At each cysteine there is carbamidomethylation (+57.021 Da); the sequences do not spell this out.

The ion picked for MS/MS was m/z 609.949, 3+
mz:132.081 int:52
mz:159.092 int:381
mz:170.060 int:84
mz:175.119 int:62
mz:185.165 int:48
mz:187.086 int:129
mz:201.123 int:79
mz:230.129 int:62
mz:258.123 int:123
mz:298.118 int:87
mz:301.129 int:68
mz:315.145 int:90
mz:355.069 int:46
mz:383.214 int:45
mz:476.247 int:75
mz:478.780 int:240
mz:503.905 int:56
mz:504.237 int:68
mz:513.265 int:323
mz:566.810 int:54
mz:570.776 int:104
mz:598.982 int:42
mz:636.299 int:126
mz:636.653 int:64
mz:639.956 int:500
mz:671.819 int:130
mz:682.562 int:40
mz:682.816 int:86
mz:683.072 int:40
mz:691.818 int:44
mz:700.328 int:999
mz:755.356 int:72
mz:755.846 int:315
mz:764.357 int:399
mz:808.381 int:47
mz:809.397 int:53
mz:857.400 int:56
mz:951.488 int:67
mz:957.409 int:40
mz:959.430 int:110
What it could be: {"(+43.01)-AWQGAMDAGAASREHAR": 0.99}
Modified residues: carbamylation on the N-terminus
Molecular formula: C74H114N28O25S
Calculated mass: 1826.8231 Da
Intensity explained: 59%
Bonds covered: 9 of 16
Organism: Homo sapiens
Order not fixed by the main ion series: A8-E14, H15-A16
Peak assignments:
159.092 → W immonium
175.119 → y1
301.129 → b2
315.145 → int. WQ
383.214 → y3
513.265 → y10++
570.776 → y11++
636.299 → y12++
671.819 → y13++
691.818 → y14-NH3++
700.328 → y14++
755.356 → y15-H2O++
755.846 → y15-NH3++
764.357 → y15++
809.397 → y7-NH3
857.400 → y16++

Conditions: The sample was prepared from Homo sapiens. Experimental condition: strain: U2OS; treatment: untreated; time: 0 h; extract: His10-SUMO-2 conjugate purification (denaturing). Peptides were generated by digestion with trypsin. For these spectra the fragmentation method was HCD.